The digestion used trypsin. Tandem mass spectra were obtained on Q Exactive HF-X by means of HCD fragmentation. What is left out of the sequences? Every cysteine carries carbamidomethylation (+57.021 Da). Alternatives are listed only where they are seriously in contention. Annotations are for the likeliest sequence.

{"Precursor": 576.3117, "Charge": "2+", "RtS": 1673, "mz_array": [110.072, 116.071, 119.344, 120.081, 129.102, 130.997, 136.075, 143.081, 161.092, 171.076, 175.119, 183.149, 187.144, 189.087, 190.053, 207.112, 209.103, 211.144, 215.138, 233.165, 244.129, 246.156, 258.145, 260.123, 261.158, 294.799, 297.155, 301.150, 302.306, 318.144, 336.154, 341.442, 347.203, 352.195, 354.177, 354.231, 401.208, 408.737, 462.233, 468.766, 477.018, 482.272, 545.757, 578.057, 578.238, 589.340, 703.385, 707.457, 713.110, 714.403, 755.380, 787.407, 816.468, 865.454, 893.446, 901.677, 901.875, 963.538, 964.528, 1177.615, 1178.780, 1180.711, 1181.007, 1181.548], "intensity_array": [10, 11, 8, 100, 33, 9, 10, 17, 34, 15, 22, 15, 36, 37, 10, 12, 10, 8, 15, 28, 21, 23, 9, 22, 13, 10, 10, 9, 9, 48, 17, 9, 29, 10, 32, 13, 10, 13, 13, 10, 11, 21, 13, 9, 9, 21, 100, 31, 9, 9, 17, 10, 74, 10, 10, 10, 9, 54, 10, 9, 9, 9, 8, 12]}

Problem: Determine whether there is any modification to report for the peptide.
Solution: Yes. What should be reported: a diglycine remnant of ubiquitin on K6.

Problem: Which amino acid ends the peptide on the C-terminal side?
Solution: Residue: arginine (R).

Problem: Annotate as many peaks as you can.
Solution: y1 +R = 175.119, y2 +A = 246.156, y3 +T = 347.203, y4 +K[+114.0429] = 589.340, y5 +N = 703.385, y5++ = 352.195, y6 +L = 816.468, y6++ = 408.737, y7 +F = 963.538, y7++ = 482.272, b2 +TS = 189.087, b3 +F = 336.154, b2-H2O = 171.076, b3-H2O = 318.144, b6-H2O = 787.407, a2 = 161.092, int(FL-CO) = 233.165, int(FL) = 261.158, int(SFLN) = 462.233, immonium F = 120.081

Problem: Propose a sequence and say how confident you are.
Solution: TSFLNK[+114.0429]TAR (99%)

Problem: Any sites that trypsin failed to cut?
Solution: None present.

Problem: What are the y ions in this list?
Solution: y1, y2, y3, y4, y5, y6 and y7.